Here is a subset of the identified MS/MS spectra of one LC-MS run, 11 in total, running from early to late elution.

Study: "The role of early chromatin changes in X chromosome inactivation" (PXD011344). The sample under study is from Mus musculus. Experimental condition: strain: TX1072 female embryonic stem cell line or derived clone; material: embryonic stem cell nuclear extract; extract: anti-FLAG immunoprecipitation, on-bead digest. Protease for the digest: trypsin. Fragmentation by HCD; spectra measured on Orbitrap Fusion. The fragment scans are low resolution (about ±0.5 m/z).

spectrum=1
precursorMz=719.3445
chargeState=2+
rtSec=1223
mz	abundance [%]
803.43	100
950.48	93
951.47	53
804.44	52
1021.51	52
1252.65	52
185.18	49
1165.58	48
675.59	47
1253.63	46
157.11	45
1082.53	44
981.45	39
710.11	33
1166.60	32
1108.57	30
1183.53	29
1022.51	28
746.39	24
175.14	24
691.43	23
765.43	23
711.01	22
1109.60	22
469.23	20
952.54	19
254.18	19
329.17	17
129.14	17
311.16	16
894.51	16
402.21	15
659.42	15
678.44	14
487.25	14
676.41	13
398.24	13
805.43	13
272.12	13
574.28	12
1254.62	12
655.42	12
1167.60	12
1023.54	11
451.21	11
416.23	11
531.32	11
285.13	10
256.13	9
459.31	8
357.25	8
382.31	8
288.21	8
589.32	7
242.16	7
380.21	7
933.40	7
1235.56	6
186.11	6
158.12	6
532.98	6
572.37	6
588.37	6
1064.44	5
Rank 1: LAMTASSENGFGPR [probable]; or SPSGSAFGSQENLR selected as M+1 [unlikely]
Another sequence also explains some of the peaks.
PTMs: none
Bonds covered: 6 of 13
From protein: Der1-like domain family, member 2 (Derl2, J3KMR6)
Residues: 36-49
Residues the ladder does not order: L1-A2, M3-T4, S6-F11
Interpreted peaks under the best match: 157.11 = a2 or y1-H2O | 175.14 = y1 | 185.18 = b2 | 254.18 = y2-H2O | 272.12 = y2 | 288.21 = a3 | 311.16 = y3-H2O | 329.17 = y3 | 459.31 = y4-NH3 | 710.11 = precursor-H2O++ | 933.40 = y9-NH3 | 950.48 = y9 | 951.47 = y9 M+1 | 1021.51 = y10 | 1022.51 = y10 M+1 | 1235.56 = y12-H2O | 1253.63 = y12 | 1254.62 = y12 M+1

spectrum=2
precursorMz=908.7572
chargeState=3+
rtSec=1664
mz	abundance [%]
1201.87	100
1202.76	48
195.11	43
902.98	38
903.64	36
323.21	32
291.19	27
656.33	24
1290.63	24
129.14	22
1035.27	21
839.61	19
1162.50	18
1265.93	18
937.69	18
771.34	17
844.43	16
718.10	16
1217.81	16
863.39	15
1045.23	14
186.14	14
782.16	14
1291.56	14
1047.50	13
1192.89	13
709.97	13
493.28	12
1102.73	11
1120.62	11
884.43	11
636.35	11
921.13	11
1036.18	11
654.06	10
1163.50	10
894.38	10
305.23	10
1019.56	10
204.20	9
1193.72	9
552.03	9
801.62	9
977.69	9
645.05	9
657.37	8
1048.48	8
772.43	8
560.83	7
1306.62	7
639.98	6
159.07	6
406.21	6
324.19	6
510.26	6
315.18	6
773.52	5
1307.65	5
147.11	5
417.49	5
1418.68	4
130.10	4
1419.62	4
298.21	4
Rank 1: HGKPTDNTPATWKQDYIDYSDSGK [confident]
PTMs: none
Bonds covered: 20 of 23
From protein: H/ACA ribonucleoprotein complex subunit DKC1 (Dkc1, Q9ESX5)
Residues: 401-424
Residues the ladder does not order: P4-T5, N7-T8, P9-A10
Interpreted peaks: 129.14 = y1-H2O | 147.11 = y1 | 159.07 = imm. W | 186.14 = y2-H2O | 195.11 = b2 | 204.20 = y2 | 291.19 = y3 | 305.23 = b3-H2O | 323.21 = b3 | 406.21 = y4 | 493.28 = y5 | 510.26 = b10++ | 560.83 = b11++ | 636.35 = b6 | 645.05 = b12-H2O++ | 654.06 = b12++ | 656.33 = y6 | 657.37 = y6 M+1 | 709.97 = y12++ | 718.10 = b13++ | 771.34 = y7 | 772.43 = y7 M+1 | 782.16 = b14++ | 801.62 = y21+++ | 839.61 = b15++ | 844.43 = y22+++ or y14-H2O++ | 863.39 = y23+++ | 884.43 = y8 | 902.98 = precursor-H2O+++ | 921.13 = b16++ | 937.69 = y16++ | 977.69 = b17++ | 1019.56 = b10 | 1035.27 = b18++ | 1045.23 = y18++ | 1047.50 = y9 | 1048.48 = y9 M+1 | 1102.73 = y19++ | 1120.62 = b11 | 1162.50 = y10 | 1163.50 = y10 M+1 | 1201.87 = y21++ | 1217.81 = b21++ | 1265.93 = y22++ | 1290.63 = y11 | 1291.56 = y11 M+1 | 1306.62 = b12 | 1307.65 = b12 M+1 | 1418.68 = y12 | 1419.62 = y12 M+1

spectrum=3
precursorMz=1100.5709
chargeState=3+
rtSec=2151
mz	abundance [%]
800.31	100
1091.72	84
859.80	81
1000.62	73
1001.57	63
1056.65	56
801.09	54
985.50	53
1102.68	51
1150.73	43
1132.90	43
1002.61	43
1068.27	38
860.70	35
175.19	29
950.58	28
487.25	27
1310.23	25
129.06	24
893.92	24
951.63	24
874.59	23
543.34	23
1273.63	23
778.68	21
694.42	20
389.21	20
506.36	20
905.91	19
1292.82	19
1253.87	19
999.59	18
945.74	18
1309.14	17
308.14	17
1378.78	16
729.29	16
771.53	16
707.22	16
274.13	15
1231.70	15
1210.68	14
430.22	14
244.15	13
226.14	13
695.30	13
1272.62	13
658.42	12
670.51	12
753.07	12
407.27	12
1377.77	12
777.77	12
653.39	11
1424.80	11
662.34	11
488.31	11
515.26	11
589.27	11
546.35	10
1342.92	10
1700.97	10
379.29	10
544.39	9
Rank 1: AGWKENHATFMNELKNLQASGLTTLGQALR [probable]
PTMs: none
Bonds covered: 7 of 29
From protein: Integrator complex subunit 6-like (Ints6l, Q8BND4)
Residues: 64-93
Residues the ladder does not order: A1-G2, W3-M11, E13-L22, T23-L25, Q27-L29
Interpreted peaks: 129.06 = b2 | 175.19 = y1 | 244.15 = y4++ | 430.22 = y8++ | 487.25 = y4 | 488.31 = y4 M+1 | 658.42 = y13++ or a6 | 694.42 = b12++ | 859.80 = y8 | 860.70 = y8 M+1 | 1273.63 = b11 | 1378.78 = b25++

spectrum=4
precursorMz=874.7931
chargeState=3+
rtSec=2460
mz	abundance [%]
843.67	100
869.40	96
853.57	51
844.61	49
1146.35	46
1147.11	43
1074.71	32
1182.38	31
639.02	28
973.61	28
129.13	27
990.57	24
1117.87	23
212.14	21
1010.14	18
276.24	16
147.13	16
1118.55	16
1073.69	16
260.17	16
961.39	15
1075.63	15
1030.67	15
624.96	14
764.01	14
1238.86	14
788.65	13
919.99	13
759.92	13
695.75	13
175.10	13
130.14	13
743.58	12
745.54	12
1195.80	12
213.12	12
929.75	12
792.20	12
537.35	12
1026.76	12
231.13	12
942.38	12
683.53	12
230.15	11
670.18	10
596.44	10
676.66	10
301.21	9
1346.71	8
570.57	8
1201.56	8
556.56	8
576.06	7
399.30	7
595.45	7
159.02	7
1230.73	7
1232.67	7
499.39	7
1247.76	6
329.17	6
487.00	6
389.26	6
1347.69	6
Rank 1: RLEQEKELLHNQNSWLNTELK [confident]
PTMs: none
Bonds covered: 12 of 20
From protein: Nucleoprotein TPR (Tpr, F6ZDS4)
Residues: 256-276
Residues the ladder does not order: R1-E3, Q4-E5, E7-L8, L9-H10, S14-L16, N17-T18
Interpreted peaks: 129.13 = a1 or y1-H2O | 147.13 = y1 | 159.02 = imm. W | 260.17 = y2 | 329.17 = b5++ | 389.26 = y3 | 399.30 = b3 | 499.39 = a4 | 639.02 = b10++ | 695.75 = b11++ | 745.54 = b18+++ | 759.92 = b12++ | 788.65 = b19+++ | 919.99 = y15++ | 990.57 = y8 | 1010.14 = b16++ | 1026.76 = b8 | 1117.87 = b18++ | 1182.38 = b19++ | 1232.67 = y10 | 1238.86 = b20++ | 1346.71 = y11 | 1347.69 = y11 M+1

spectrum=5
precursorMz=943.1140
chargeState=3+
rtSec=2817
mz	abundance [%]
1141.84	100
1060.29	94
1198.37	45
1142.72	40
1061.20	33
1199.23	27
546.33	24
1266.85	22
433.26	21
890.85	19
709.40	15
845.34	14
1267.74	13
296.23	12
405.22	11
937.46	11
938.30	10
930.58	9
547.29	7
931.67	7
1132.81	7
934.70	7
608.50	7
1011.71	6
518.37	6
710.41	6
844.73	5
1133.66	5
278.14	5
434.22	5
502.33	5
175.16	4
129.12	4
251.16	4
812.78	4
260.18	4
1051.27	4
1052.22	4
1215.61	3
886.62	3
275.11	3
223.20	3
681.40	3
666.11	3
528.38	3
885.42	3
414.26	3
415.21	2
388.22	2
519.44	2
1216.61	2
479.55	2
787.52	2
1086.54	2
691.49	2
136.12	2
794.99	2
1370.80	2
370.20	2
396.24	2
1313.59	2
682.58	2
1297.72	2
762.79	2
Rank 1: ASHHIYPYPSSQEDEEWLRPVMR [confident]
PTMs: none
Bonds covered: 11 of 22
From protein: SWI/SNF complex subunit SMARCC1 (Smarcc1, P97496)
Residues: 201-223
Residues the ladder does not order: A1-S2, Y8-E13, W17-R19, P20-M22
Interpreted peaks: 136.12 = imm. Y | 175.16 = y1 | 278.14 = b3-H2O | 296.23 = b3 | 388.22 = y3-NH3 | 405.22 = y3 or a4 | 433.26 = b4 | 434.22 = b4 M+1 | 479.55 = y7++ | 502.33 = y4 | 518.37 = a5 | 528.38 = b5-H2O | 546.33 = b5 | 547.29 = b5 M+1 | 608.50 = y9++ | 666.11 = y10++ | 681.40 = a6 | 709.40 = b6 | 710.41 = b6 M+1 | 890.85 = y21+++ | 937.46 = precursor-H2O+++ | 1011.71 = y16++ | 1060.29 = y17++ | 1141.84 = y18++ | 1198.37 = y19++ | 1215.61 = y9 | 1216.61 = y9 M+1 | 1266.85 = y20++

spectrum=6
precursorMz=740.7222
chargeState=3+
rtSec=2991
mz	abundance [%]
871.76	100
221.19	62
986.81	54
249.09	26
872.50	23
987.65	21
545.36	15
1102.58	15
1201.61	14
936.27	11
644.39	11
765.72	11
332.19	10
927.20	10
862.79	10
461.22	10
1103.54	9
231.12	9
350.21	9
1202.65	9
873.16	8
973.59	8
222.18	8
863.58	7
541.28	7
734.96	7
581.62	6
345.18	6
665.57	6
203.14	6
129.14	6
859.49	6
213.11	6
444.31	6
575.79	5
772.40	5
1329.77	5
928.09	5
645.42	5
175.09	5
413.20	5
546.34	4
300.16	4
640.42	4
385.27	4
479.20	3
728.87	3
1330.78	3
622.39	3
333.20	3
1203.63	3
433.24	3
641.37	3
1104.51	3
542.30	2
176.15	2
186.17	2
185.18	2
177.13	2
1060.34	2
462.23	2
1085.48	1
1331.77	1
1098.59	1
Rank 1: TFTEPDSLKVENSQVTVAVR [confident]
PTMs: none
Bonds covered: 16 of 19
From protein: Kinesin-like protein KIF14 (Kif14, L0N7N1)
Residues: 380-399
Residues the ladder does not order: P5-D6, S7-L8, A18-V19
Interpreted peaks: 175.09 = y1 | 221.19 = a2 | 231.12 = b2-H2O | 249.09 = b2 | 332.19 = b3-H2O | 345.18 = y3 | 350.21 = b3 | 444.31 = y4 | 461.22 = b4-H2O | 462.23 = b4-H2O M+1 | 479.20 = b4 | 545.36 = y5 | 546.34 = y5 M+1 | 644.39 = y6 | 645.42 = y6 M+1 | 665.57 = y12++ | 765.72 = y14++ | 772.40 = y7 | 859.49 = y8 | 871.76 = y16++ | 927.20 = y17-H2O++ | 936.27 = y17++ | 973.59 = y9 | 986.81 = y18++ | 1060.34 = y19++ | 1102.58 = y10 | 1103.54 = y10 M+1 | 1201.61 = y11 | 1202.65 = y11 M+1 | 1329.77 = y12 | 1330.78 = y12 M+1

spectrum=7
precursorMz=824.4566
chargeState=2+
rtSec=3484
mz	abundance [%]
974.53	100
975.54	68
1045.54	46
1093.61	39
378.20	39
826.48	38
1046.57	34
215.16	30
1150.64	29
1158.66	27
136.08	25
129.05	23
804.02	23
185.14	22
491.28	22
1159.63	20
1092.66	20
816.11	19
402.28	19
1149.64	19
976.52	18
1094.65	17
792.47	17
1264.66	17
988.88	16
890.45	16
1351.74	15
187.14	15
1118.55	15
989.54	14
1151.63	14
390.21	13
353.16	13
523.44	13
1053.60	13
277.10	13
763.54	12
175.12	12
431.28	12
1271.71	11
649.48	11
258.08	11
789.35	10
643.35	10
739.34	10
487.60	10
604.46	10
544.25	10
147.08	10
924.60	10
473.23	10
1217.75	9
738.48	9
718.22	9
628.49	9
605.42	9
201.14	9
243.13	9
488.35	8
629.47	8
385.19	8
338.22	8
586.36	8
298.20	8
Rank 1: LALSNGPAVSSTLVYR [probable]
PTMs: none
Bonds covered: 9 of 15
From protein: Serine-rich coiled-coil domain-containing protein 2 (Ccser2, Q3UHI0)
Residues: 300-315
Residues the ladder does not order: L1-A2, P7-A8, V9-S10, S11-V14
Interpreted peaks: 136.08 = imm. Y | 175.12 = y1 | 185.14 = b2 | 298.20 = b3 | 338.22 = y2 | 385.19 = b4 | 738.48 = y6 | 924.60 = y8 | 1092.66 = y10 | 1149.64 = y11

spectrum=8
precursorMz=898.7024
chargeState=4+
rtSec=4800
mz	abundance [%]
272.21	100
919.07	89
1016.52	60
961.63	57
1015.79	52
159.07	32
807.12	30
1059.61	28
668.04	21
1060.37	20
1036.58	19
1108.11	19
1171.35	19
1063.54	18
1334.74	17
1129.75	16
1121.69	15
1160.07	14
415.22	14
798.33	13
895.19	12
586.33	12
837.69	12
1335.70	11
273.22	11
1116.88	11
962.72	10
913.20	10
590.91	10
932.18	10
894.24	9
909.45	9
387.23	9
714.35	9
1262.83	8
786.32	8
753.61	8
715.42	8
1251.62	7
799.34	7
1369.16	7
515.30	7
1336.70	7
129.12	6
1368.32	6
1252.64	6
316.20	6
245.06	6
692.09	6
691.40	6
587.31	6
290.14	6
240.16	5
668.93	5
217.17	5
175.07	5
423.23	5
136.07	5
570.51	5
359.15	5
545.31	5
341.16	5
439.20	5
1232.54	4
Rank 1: FPAAQAPDPNEIPKIETDHWPGPPSLAAVGTDPR [probable]
PTMs: none
Bonds covered: 13 of 33
From protein: Actin-binding LIM protein 1 (Ablim1, Q8K4G5)
Residues: 634-667
Residues the ladder does not order: F1-P2, A4-Q5, P7-D8, P9-I12, P13-H19, P21-G22, P23-L26, A27-V29, G30-D32
Interpreted peaks: 159.07 = imm. W | 175.07 = y1 | 217.17 = a2 | 245.06 = b2 | 272.21 = y2 | 316.20 = b3 | 387.23 = y3 or b4 | 515.30 = b5 | 545.31 = y5 | 586.33 = b6 | 587.31 = b6 M+1 | 590.91 = y12++ | 668.04 = y14++ | 753.61 = b20+++ | 786.32 = y8 | 798.33 = b8 | 799.34 = b8 M+1 | 932.18 = y26+++ | 1016.52 = b29+++ | 1036.58 = b19++ | 1116.88 = y32+++ | 1129.75 = b20++ | 1171.35 = y22++ | 1251.62 = b12 | 1252.64 = b12 M+1 | 1334.74 = y14 | 1335.70 = y14 M+1

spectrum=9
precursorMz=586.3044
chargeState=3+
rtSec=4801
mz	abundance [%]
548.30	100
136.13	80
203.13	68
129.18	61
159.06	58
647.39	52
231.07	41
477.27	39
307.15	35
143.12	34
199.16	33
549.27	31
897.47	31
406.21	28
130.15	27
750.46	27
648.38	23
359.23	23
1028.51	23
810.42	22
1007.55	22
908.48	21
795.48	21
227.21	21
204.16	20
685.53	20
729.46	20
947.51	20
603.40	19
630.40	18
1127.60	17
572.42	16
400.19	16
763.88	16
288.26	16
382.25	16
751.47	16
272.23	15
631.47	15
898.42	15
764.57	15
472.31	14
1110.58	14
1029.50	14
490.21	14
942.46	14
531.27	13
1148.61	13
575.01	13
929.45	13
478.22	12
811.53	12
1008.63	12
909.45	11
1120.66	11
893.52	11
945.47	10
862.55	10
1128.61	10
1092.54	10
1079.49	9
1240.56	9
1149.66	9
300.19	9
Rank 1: TEASKLVMSYVAAVCGK [confident]
PTMs: none
Bonds covered: 12 of 16
Residues the ladder does not order: T1-E2, A3-K5, G16-K17
Interpreted peaks: 129.18 = y1-H2O | 136.13 = imm. Y | 203.13 = a2 | 204.16 = y2 | 231.07 = b2 | 307.15 = y3 | 406.21 = y4 | 477.27 = y5 | 478.22 = y5 M+1 | 531.27 = y6-NH3 | 548.30 = y6 | 549.27 = y6 M+1 | 630.40 = b6 | 647.39 = y7 | 648.38 = y7 M+1 | 729.46 = b7 | 763.88 = y15++ | 810.42 = y8 | 811.53 = y8 M+1 | 897.47 = y9 | 898.42 = y9 M+1 | 929.45 = b9-H2O | 947.51 = b9 | 1028.51 = y10 | 1029.50 = y10 M+1 | 1092.54 = b10-H2O | 1110.58 = b10 | 1127.60 = y11 | 1128.61 = y11 M+1 | 1240.56 = y12

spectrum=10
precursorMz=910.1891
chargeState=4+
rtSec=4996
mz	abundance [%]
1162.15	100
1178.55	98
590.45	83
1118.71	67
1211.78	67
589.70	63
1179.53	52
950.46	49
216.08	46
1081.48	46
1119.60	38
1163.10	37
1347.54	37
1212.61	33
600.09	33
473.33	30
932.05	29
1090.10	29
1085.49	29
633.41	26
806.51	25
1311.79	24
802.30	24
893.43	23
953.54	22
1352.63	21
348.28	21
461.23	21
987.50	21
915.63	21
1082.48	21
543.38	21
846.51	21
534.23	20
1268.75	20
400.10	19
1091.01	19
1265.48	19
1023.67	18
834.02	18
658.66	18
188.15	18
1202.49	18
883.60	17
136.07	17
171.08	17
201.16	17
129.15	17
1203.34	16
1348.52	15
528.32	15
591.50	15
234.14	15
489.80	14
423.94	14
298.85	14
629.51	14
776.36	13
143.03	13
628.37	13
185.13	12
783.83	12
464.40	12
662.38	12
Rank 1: NTTTGASAAAVASLVSGPLSHSASFSSPMGSTEDLNSK [confident]
PTMs: none
Bonds covered: 18 of 37
From protein: Signal-induced proliferation-associated 1-like protein 1 (Sipa1l1, Q8C0T5)
Residues: 358-395
Residues the ladder does not order: N1-T2, T3-A10, S13-L14, P18-F25, T32-D34, S37-K38
Interpreted peaks: 129.15 = y1-H2O | 188.15 = a2 | 216.08 = b2 | 234.14 = y2 | 348.28 = y3 | 400.10 = b4-H2O | 461.23 = y4 | 528.32 = b6-H2O | 589.70 = y11++ | 633.41 = y12++ or b7 | 806.51 = y7 | 846.51 = b10 | 893.43 = y8 | 950.46 = y9 | 1081.48 = y10 | 1082.48 = y10 M+1 | 1085.49 = b13-H2O | 1090.10 = y21++ | 1118.71 = y22++ | 1162.15 = y23++ | 1178.55 = y11 | 1179.53 = y11 M+1 | 1211.78 = y24++ | 1265.48 = y12 | 1311.79 = y26++ | 1347.54 = y27++ | 1352.63 = y13

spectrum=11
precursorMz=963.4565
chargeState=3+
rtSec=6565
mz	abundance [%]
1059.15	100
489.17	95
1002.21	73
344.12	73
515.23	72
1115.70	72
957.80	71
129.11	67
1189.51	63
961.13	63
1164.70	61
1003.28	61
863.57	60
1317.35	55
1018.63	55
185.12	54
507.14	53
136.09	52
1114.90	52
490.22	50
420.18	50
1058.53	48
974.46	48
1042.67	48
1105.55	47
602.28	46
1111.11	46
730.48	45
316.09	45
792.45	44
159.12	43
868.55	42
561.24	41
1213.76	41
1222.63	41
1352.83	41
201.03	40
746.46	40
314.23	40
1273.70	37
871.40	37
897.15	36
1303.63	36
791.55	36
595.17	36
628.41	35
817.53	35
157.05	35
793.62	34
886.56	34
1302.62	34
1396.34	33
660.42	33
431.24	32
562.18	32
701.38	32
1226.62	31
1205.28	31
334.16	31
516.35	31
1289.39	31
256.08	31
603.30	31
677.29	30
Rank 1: PSASCDVLLDDIEDIISQEDSKPQDR [confident]
PTMs: none
Bonds covered: 13 of 25
From protein: Threonylcarbamoyladenosine tRNA methylthiotransferase (Cdkal1, Q91WE6)
Residues: 2-27
Residues the ladder does not order: C5-D6, D10-I15, S17-Q18, E19-D20, S21-K22, P23-R26
Interpreted peaks: 157.05 = a2 or y1-H2O | 185.12 = b2 | 256.08 = b3 | 515.23 = y4 | 516.35 = y4 M+1 | 561.24 = b6 | 660.42 = b7 | 730.48 = y6 | 886.56 = b9 | 974.46 = y8 | 1002.21 = y17++ | 1058.53 = y18++ | 1164.70 = y20++ | 1189.51 = y10 | 1273.70 = y22++ | 1302.62 = y11 | 1317.35 = y23++ | 1352.83 = y24++ | 1396.34 = y25++